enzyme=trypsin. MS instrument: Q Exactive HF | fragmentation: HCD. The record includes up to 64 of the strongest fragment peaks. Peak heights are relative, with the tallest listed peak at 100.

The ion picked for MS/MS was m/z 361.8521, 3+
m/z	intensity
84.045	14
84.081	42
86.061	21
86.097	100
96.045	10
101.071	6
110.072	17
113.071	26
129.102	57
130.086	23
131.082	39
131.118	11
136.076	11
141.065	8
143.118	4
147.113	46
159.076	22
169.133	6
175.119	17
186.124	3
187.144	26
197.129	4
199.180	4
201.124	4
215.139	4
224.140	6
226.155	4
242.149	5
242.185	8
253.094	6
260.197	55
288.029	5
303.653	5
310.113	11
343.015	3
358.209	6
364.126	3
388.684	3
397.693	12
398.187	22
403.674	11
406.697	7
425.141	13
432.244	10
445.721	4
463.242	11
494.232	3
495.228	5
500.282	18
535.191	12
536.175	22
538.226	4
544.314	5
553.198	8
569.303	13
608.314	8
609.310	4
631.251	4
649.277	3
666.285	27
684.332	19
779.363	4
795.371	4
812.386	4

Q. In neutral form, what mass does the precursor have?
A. Mass (neutral) 1082.534 Da, computed as (m/z − 1.00728) × 3.

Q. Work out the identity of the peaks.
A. 86.097 = Imm-L/I; 129.102 = y1-H2O+; 260.197 = y2+; 147.113 = y1+; 84.081 = Imm-K-NH3; 131.082 = a2+; 187.144 = internal TL-CO; 130.086 = y1-NH3+; 398.187 = y7-NH3++; 159.076 = b2+; 684.332 = y6+; 110.072 = Imm-H; 84.045 = Imm-Q-NH3; 425.141 = internal DHGD; 569.303 = y5+; 397.693 = y7-H2O++; 463.242 = y8++; 310.113 = internal DHG; 403.674 = b8-H2O++; 432.244 = y4+; 242.185 = y2-H2O+; 141.065 = b2-H2O+; 406.697 = y7++; 101.071 = Imm-Q; 253.094 = internal DH; 242.149 = internal LQ; 812.386 = y7+; 795.371 = y7-NH3+; 197.129 = internal TL-H2O; 215.139 = internal TL; 494.232 = internal LQDH

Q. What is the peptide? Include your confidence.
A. GTLQDHGDLK (prob. 99%)

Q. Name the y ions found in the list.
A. y1, y2, y4, y5, y6, y7 and y8.

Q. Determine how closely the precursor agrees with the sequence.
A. Compared with the calculated m/z (361.8525), the error amounts to -1.1 ppm.

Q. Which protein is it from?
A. TonB-dependent receptor, plug (PBR_0916, D8DVB6), residues 911 to 920.

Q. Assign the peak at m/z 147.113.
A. Identity of m/z 147.113: y1+ - the last residue (K), charge 1+.